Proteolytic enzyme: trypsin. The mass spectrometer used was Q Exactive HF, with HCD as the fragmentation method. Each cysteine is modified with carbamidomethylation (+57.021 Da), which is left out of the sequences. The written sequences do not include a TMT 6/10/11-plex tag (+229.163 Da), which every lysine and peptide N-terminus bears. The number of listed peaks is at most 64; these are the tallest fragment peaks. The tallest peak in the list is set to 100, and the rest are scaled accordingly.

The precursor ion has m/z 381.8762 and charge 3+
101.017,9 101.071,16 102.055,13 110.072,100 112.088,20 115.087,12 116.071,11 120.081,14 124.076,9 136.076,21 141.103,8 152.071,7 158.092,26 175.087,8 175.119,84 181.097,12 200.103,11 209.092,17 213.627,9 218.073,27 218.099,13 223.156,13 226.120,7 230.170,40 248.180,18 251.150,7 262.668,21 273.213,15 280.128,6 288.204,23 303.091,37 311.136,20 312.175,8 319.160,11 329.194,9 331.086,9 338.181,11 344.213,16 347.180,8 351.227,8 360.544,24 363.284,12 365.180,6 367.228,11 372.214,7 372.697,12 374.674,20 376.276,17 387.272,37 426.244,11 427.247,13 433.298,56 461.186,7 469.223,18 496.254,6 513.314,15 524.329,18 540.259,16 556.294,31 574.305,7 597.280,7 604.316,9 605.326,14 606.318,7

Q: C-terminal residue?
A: Arginine, symbol R.

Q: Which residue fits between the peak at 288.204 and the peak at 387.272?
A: The two peaks differ by 99.068; this matches valine (V), residue mass 99.068.

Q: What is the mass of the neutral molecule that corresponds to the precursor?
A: 1142.607 Da, obtained as 3 × (m/z − 1.00728).

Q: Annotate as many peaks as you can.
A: y1 (175.119); y2 (288.204); y3 (387.272); y4 (524.329); y4^2+ (262.668); b1 (344.213); y1-NH3 (158.092); b2-CH4SO (427.247); b3-CH4SO (556.294); p-CH4SO^3+ (360.544); imm. E (102.055); imm. H (110.072); imm. R-NH3 (112.088); cleaved tag (230.170)

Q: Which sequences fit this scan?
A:
- NM[Oxidation]EHVLR [98%]

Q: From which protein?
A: E3 ubiquitin-protein ligase TRIM35 (Trim35, Q5RKG6), residues 150 to 156.

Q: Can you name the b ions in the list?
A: b1.

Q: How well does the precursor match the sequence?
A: Since the calculated m/z is 381.8762, the error works out to -0.1 ppm.

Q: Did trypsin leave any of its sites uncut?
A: None were missed.